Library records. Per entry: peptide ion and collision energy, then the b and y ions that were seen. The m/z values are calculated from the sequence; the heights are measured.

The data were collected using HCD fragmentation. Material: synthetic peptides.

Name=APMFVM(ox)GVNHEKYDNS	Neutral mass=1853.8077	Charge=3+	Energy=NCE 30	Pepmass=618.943
106.050: 143 y1
169.097: 730 b2
220.093: 159 y2
300.138: 190 b3
335.120: 48 y3
446.693: 79 y7++
498.183: 63 y4
503.715: 48 y8++
546.274: 63 b5
553.249: 32 y9++
581.760: 111 y10++
615.276: 48 b11++
626.278: 159 y5
655.278: 349 y11++
693.310: 48 b6
704.812: 476 y12++
750.331: 48 b7
755.321: 159 y6
778.346: 999 y13++
818.368: 95 b14++
843.866: 825 y14++
892.380: 301 y7
1006.422: 143 y8
1162.512: 111 y10
1309.548: 79 y11

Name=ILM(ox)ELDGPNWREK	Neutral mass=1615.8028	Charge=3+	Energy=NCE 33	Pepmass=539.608
147.113: 110 y1
227.175: 260 b2
276.155: 30 y2
374.211: 20 b3
415.219: 130 y6++
432.257: 130 y3
443.730: 589 y7++
501.244: 220 y8++
503.253: 80 b4
557.786: 330 y9++
618.336: 130 y4
622.307: 450 y10++
695.825: 789 y11++
731.364: 30 b6
732.379: 140 y5
752.367: 450 y12++
829.432: 260 y6
886.453: 999 y7
1001.480: 569 y8
1114.564: 220 y9
1243.607: 110 y10

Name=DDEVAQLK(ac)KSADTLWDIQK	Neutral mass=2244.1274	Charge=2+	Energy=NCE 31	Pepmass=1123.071
147.113: 170 y1
231.061: 230 b2
275.171: 370 y2
360.104: 999 b3
388.255: 460 y3
459.172: 619 b4
503.282: 460 y4
530.209: 440 b5
658.268: 310 b6
689.362: 410 y5
722.352: 120 b13++
737.899: 120 y12++
771.352: 360 b7
794.441: 40 y13++
802.446: 170 y6
858.470: 60 y14++
893.989: 300 y15++
903.493: 350 y7
941.457: 130 b8
943.523: 50 y16++
1008.044: 180 y17++
1018.520: 150 y8
1065.557: 60 y18++
1089.557: 200 y9
1156.584: 150 b10
1176.589: 699 y10
1227.622: 50 b11
1304.684: 569 y11
1342.649: 180 b12
1474.790: 460 y12
1587.874: 200 y13
1715.933: 50 y14
1786.970: 120 y15
1857.886: 140 b16

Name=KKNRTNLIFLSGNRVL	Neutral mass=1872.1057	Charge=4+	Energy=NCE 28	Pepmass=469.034
129.102: 20 b2++
132.102: 40 y1
323.188: 60 y6++
387.271: 10 y3
428.262: 90 b7++
484.804: 290 b8++
501.314: 70 y4
548.322: 30 b14+++
558.336: 999 y5
581.344: 20 b15+++
614.880: 200 b10++
645.368: 370 y6
658.396: 20 b11++
758.452: 30 y7

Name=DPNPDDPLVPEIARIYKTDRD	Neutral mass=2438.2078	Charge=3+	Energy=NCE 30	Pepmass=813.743
134.045: 10 y1
213.087: 230 b2
290.146: 100 y2
327.130: 160 b3
424.183: 20 b4
539.210: 30 b5
569.304: 50 y9++
625.846: 40 y10++
654.237: 50 b6
738.894: 450 y12++
788.428: 90 y13++
844.970: 50 y14++
893.497: 999 y15++
951.010: 200 y16++
963.442: 20 b9
1008.523: 80 y17++
1057.050: 490 y18++
1114.071: 60 y19++

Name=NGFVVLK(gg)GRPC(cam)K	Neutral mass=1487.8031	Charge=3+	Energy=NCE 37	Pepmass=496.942
147.113: 220 y1
172.072: 350 b2
307.143: 60 y2
309.163: 30 y5++
319.140: 380 b3
404.196: 210 y3
430.232: 370 y6++
486.774: 639 y7++
536.308: 470 y8++
560.297: 50 y4
585.842: 180 y9++
617.319: 999 y5
659.377: 30 y10++
687.887: 40 y11++
859.457: 739 y6
972.541: 589 y7
1071.609: 190 y8
1170.678: 30 y9

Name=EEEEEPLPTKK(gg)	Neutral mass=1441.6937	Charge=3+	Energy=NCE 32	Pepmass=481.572
259.092: 190 b2
294.179: 280 y4++
388.135: 140 b3
389.251: 130 y2
399.248: 30 y6++
490.298: 130 y3
517.178: 80 b4
587.351: 999 y4
646.220: 200 b5
743.273: 110 b6
797.488: 40 y6

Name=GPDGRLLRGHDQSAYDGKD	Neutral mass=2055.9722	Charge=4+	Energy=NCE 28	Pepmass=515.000
134.045: 160 y1
155.081: 50 b2
262.140: 120 y2
270.108: 60 b3
299.129: 180 y5++
319.161: 509 y3
334.648: 40 y6++
353.865: 20 b10+++
378.164: 30 y7++
392.207: 280 b11+++
434.188: 450 y4
434.894: 999 b12+++
442.193: 20 y8++
463.904: 999 b13+++
483.231: 20 b5
487.583: 420 b14+++
530.294: 340 b10++
541.938: 40 b15+++
580.280: 569 b16+++
587.807: 749 b11++
596.315: 40 b6
596.631: 60 y16+++
597.251: 759 y5
599.287: 190 b17+++
634.973: 110 y17+++
651.837: 290 b12++
667.324: 20 y18+++
668.289: 260 y6
695.353: 260 b13++
730.871: 619 b14++
755.321: 300 y7
812.403: 70 b15++
869.916: 20 b16++
898.427: 30 b17++

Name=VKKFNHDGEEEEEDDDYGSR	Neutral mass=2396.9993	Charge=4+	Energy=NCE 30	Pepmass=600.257
175.119: 90 y1
241.622: 80 y4++
262.151: 100 y2
319.172: 999 y3
356.648: 20 y6++
435.235: 60 b7++
463.746: 40 b8++
482.236: 719 y4
528.267: 180 b9++
592.788: 519 b10++
597.263: 470 y5
657.310: 919 b11++
712.290: 380 y6
721.831: 849 b12++
786.352: 270 b13++
827.317: 480 y7
843.866: 200 b14++
869.463: 70 b7
901.379: 90 b15++
956.359: 110 y8
958.893: 340 b16++
1055.527: 40 b9
1184.569: 30 b10
1313.612: 30 b11